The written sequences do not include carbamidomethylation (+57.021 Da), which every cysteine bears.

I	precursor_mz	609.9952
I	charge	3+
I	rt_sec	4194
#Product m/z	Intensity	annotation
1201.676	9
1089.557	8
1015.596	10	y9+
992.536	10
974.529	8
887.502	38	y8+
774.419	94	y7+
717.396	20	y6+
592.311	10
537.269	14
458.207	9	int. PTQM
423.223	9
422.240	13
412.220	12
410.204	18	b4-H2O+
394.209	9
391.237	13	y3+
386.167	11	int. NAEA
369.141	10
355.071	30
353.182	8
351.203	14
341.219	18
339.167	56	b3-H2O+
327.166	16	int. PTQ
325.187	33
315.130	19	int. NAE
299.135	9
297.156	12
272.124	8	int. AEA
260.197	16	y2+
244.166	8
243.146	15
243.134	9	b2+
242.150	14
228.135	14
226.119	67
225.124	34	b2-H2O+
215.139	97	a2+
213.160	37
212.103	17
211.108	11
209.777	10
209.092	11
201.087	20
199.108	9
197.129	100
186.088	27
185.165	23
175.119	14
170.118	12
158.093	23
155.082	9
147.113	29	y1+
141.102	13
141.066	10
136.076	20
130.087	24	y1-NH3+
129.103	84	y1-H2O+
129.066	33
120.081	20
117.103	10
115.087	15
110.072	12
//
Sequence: EINAEAANKLGPTQMLK
Posterior probability: 99%
Precursor error: +4.2 ppm | Matched intensity: 43% | Cleavages seen: 8 of 16

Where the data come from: The specimen is from Mus musculus. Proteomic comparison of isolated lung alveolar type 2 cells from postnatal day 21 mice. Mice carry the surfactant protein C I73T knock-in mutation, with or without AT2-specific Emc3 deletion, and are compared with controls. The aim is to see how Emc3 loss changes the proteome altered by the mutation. Enzymatic digestion was performed using trypsin. Measured on Q Exactive HF (HCD).